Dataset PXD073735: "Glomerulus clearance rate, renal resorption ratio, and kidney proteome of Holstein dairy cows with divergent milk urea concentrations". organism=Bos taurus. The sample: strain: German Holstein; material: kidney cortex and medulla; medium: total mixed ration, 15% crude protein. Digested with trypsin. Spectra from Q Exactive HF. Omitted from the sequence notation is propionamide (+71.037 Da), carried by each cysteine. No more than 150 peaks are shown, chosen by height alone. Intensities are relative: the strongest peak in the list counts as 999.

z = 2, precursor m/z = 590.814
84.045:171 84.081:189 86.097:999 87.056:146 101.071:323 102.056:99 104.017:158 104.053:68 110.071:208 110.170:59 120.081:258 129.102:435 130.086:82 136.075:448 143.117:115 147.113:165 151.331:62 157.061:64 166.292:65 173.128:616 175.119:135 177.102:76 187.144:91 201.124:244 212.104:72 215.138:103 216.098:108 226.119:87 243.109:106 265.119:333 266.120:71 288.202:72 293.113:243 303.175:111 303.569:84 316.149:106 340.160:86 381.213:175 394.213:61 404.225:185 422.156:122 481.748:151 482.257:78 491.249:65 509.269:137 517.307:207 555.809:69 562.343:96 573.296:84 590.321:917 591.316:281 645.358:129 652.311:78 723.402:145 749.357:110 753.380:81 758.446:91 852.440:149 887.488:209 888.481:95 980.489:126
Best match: SLQETIQSFK
Est. probability: 0.99
Modified residues: none
Calculated mass: 1179.6136 Da
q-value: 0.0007
Protein: Transmembrane protein 214 (TMEM214, A4FV45)
Location: 433-442
Protein's organism: Bos taurus
Neutral mass: 1179.613 Da
Labelled peaks:
mz,ion
84.045,imm(E-H2O)
84.081,imm(K-NH3)
86.097,imm(L/I)
101.071,imm(Q)
102.056,imm(E)
120.081,imm(F)
129.102,y1-H2O
130.086,y1-NH3
147.113,y1
173.128,a2
201.124,b2
381.213,y3
481.748,y8-H2O++
509.269,y4
723.402,y6
852.440,y7
980.489,y8